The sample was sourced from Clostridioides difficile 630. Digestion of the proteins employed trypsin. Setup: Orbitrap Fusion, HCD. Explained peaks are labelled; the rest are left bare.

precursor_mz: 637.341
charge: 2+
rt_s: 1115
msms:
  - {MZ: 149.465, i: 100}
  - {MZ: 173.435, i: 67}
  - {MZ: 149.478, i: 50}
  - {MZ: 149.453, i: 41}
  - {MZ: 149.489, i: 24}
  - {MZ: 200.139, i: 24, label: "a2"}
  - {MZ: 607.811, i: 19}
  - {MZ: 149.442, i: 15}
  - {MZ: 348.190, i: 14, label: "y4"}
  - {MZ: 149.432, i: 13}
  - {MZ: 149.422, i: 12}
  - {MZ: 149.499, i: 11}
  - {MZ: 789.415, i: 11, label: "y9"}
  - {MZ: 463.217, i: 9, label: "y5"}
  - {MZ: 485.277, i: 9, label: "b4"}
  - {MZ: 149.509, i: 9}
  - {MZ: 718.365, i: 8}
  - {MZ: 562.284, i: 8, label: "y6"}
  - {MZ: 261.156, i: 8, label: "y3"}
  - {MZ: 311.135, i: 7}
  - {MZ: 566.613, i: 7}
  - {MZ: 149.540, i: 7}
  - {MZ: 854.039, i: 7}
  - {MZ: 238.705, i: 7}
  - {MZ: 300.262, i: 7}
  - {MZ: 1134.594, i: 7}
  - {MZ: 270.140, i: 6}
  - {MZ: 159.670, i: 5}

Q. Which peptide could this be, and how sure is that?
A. NLKEAGVVDSGGK [0.99]